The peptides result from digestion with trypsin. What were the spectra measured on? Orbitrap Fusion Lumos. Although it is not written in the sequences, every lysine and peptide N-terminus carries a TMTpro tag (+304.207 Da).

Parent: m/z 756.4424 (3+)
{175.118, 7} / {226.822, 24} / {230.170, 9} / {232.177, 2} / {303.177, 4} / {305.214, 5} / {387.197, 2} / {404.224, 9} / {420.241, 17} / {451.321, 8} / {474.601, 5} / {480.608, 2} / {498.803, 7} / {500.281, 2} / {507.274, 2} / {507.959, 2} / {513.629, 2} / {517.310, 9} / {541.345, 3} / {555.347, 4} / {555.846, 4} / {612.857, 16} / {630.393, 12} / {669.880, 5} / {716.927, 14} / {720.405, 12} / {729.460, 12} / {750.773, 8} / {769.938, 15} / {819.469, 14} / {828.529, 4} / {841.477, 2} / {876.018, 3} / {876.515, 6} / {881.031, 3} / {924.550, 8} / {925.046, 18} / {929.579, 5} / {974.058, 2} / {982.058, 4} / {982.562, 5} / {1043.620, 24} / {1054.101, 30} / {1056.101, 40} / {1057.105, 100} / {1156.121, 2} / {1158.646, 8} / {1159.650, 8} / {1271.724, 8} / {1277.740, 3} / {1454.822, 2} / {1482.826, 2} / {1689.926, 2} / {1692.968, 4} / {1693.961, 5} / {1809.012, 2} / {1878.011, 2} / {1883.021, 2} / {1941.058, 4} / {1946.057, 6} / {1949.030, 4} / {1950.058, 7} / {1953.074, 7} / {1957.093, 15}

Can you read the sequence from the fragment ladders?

The precursor ion (m/z 756.4424, charge 3+) has a neutral mass of 2266.305 Da.

y ladder, starting at 19.018 for water plus a proton, read from the C-terminus:
y1 175.118: +156.100 = R
y(n) 303.177: +128.059 = a gap (could be Q, or A + G, in either order)
y(n) 404.224: +101.047 = T
y(n) 517.310: +113.086 = L/I
y(n) 630.393: +113.083 = L/I
y(n) 729.460: +99.067 = V
y(n) 828.529: +99.069 = V
y(n) 929.579: +101.050 = T
y(n) 1043.620: +114.041 = N
y(n) 1158.646: +115.026 = D
y(n) 1271.724: +113.078 = L/I
Step from the final y ion to the whole peptide (MH+): 995.59 = a gap that this step does not resolve

The b-ion series, read from the N-terminus, with a start of 1.007 (one proton):
b1 420.241: +419.234 = D with the terminal +304.21
b2 507.274: +87.033 = S

b 507.274 plus y 1271.724 differs from the neutral mass plus two protons by 489.32 = a gap (could be G + K(+304.21), in either order)

These steps get as far as DS[gap 489.32]LDNTVVLLT[gap 128.059]R, leaving the gaps open. Read L as L or I.

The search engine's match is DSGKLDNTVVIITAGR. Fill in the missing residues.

GK[TMTpro] accounts for the 489.32 gap (calc. 489.324).
AG accounts for the 128.059 gap (calc. 128.059).
Whole peptide: calculated 2266.314 Da, measured 2266.305.

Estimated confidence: 99%
Explained peaks: [(175.118, "y1"), (303.177, "y3"), (305.214, "cleaved tag"), (387.197, "y4-NH3"), (404.224, "y4"), (420.241, "b1"), (498.803, "b4++"), (500.281, "y5-NH3"), (507.274, "b2"), (517.310, "y5"), (555.347, "b5++"), (555.846, "b5++ M+1"), (612.857, "b6++"), (630.393, "y6"), (669.880, "b7++"), (720.405, "b8++"), (729.460, "y7"), (750.773, "precursor-NH3+++"), (769.938, "b9++"), (819.469, "b10++"), (828.529, "y8"), (876.018, "b11++"), (876.515, "b11++ M+1"), (881.031, "y14++"), (924.550, "y15++"), (929.579, "y9"), (1043.620, "y10"), (1158.646, "y11"), (1159.650, "y11 M+1"), (1271.724, "y12")]